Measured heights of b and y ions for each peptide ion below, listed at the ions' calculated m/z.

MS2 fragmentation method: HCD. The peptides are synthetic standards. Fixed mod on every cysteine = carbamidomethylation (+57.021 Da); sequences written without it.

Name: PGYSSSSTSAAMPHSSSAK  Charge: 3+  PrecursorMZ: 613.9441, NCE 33
147.11 12 y1
155.08 24 b2
218.15 2 y2
305.18 4 y3
308.66 8 y6++
318.14 9 b3
357.18 37 y7++
392.21 6 y4
405.18 6 b4
422.70 4 y8++
458.22 3 y9++
479.25 16 y5
492.21 4 b5
493.74 2 y10++
537.26 6 y11++
579.24 2 b6
616.30 13 y6
666.27 4 b7
674.81 3 y14++
713.36 100 y7
718.33 4 y15++
761.84 4 y16++
768.33 2 b16++
844.40 20 y8
854.35 6 b9
871.89 3 y18++
915.44 24 y9
925.39 8 b10
986.47 11 y10
996.43 12 b11
1073.50 14 y11
1174.55 4 y12
1261.58 3 y13

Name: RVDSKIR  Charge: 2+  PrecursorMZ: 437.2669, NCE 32
175.12 100 y1
288.20 10 y2
350.21 6 b6++
371.20 45 b3
458.24 3 b4
503.33 50 y4
586.33 31 b5
618.36 24 y5
699.41 17 b6
717.43 25 y6

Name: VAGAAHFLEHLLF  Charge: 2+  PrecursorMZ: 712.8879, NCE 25
166.09 5 y1
171.11 2 b2
228.13 2 b3
279.17 9 y2
299.17 2 b4
370.21 1 b5
392.25 1 y3
507.27 4 b6
517.26 53 b10++
528.29 2 y8++
529.31 3 y4
573.81 100 b11++
627.84 7 y11++
630.35 68 b12++
654.34 3 b7
658.36 2 y5
663.35 5 y12++
767.42 3 b8
771.44 1 y6
896.46 8 b9
918.51 3 y7
1033.52 8 b10
1055.57 5 y8
1146.61 14 b11
1254.66 2 y11
1259.69 2 b12

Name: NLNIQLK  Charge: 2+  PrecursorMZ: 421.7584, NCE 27
147.11 11 y1
228.13 29 b2
260.20 14 y2
308.19 1 y5++
342.18 5 b3
364.74 3 y6++
388.26 13 y3
455.26 1 b4
501.34 23 y4
583.32 1 b5
615.38 100 y5
696.40 1 b6
728.47 11 y6

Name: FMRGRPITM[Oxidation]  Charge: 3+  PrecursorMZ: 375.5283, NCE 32
166.05 100 y1
267.10 19 y2
324.67 58 b5++
373.20 62 b6++
429.74 99 b7++
480.27 53 b8++
489.25 20 y8++
745.39 8 b6

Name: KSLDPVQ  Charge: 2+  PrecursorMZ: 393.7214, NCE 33
147.08 100 y1
216.13 2 b2
222.63 1 b4++
246.14 2 y2
271.15 1 b5++
329.22 8 b3
343.20 2 y3
444.25 48 b4
458.22 1 y4
541.30 14 b5
571.31 1 y5
640.37 19 b6

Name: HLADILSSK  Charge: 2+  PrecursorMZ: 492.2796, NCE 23
147.11 9 y1
234.14 12 y2
251.15 81 b2
321.18 14 y3
322.19 5 b3
332.19 1 b6++
367.21 1 y7++
375.71 1 b7++
423.75 1 y8++
434.26 4 y4
437.21 15 b4
547.34 17 y5
550.30 9 b5
662.37 9 y6
663.38 14 b6
733.41 100 y7
750.41 8 b7
837.45 5 b8
846.49 41 y8

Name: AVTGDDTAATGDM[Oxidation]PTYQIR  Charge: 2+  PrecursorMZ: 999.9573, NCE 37
171.11 40 b2
175.12 37 y1
272.16 13 b3
288.20 19 y2
416.26 28 y3
579.32 26 y4
660.28 4 b7
680.37 9 y5
731.32 4 b8
777.43 100 y6
802.36 4 b9
924.46 28 y7
1039.49 5 y8
1096.51 24 y9
1197.56 23 y10
1268.59 21 y11
1339.63 11 y12
1440.68 3 y13

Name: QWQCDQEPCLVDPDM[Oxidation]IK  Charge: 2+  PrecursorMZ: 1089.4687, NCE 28
147.11 2 y1
260.20 2 y2
315.15 16 b2
407.23 5 y3
443.20 17 b3
522.26 2 y4
602.29 5 y10++
603.23 2 b4
619.31 100 y5
718.26 9 b5
734.34 52 y6
833.41 12 y7
932.40 6 y15++
946.49 25 y8
975.36 18 b7
1025.44 1 y16++
1106.52 2 y9
1203.57 78 y10
1332.62 12 y11
1345.53 2 b10
1444.60 6 b11
1460.68 2 y12
1575.70 3 y13
1735.73 4 y14

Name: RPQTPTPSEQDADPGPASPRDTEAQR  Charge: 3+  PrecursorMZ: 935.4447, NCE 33
175.12 3 y1
252.13 1 y4++
254.16 1 b2
303.18 1 y2
374.21 3 y3
382.22 1 b3
483.27 1 b4
486.75 1 y8++
503.26 1 y4
530.26 1 y9++
604.30 4 y5
614.31 1 y11++
619.29 1 b11++
642.82 1 y12++
681.37 1 b6
691.34 100 y13++
712.33 1 b13++
719.33 1 y6
784.38 3 y15++
865.45 1 b8
905.92 1 y17++
972.49 1 y8
994.50 1 b9
1043.50 1 b20++
1062.48 1 y20++
1101.01 1 b21++
1161.53 1 y22++
1216.06 1 b23++
1237.58 3 b11
1308.62 1 b12
1315.61 1 b25++
1324.61 1 y25++
1381.68 1 y13
1423.64 20 b13

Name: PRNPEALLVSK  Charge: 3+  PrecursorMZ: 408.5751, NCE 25
147.11 12 y1
167.11 1 y3++
184.61 4 b3++
223.65 8 y4++
233.13 12 b4++
234.14 51 y2
254.16 11 b2
280.19 10 y5++
297.65 100 b5++
315.71 2 y6++
333.17 63 b6++
333.21 52 y3
368.20 57 b3
389.71 17 b7++
428.76 20 y8++
446.26 6 b8++
446.30 72 y4
465.26 1 b4
485.78 1 y9++
495.79 1 b9++
539.31 1 b10++
559.38 44 y5
563.83 9 y10++
594.30 25 b5
630.42 88 y6
665.34 57 b6
759.46 5 y7
778.42 22 b7
856.51 1 y8
891.50 6 b8

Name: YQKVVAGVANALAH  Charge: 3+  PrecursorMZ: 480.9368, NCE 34
156.08 100 y1
206.12 1 y4++
227.11 75 y2
260.15 1 b4++
263.14 2 y5++
292.13 23 b2
298.66 2 y6++
309.68 1 b5++
340.20 23 y3
348.20 1 y7++
373.71 3 b7++
411.24 24 y4
420.22 5 b3
423.25 2 b8++
458.77 1 b9++
515.79 1 b10++
519.29 12 b4
525.28 25 y5
551.31 1 b11++
575.34 1 y12++
596.32 32 y6
618.36 5 b5
689.40 3 b6
695.38 2 y7
746.42 20 b7
752.40 5 y8
823.44 2 y9
845.49 4 b8
916.53 1 b9
922.51 1 y10
1021.58 1 y11

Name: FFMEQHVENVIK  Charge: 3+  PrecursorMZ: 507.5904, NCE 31
147.11 36 y1
260.20 21 y2
295.14 22 b2
359.27 3 y3
419.74 14 y7++
426.18 2 b3
473.31 9 y4
483.77 8 y8++
548.29 17 y9++
581.75 2 b9++
602.35 19 y5
613.81 100 y10++
687.35 45 y11++
701.42 24 y6
838.48 25 y7
966.54 7 y8
1048.46 1 b8
1095.58 6 y9
1162.50 2 b9
1226.62 1 y10
1261.57 1 b10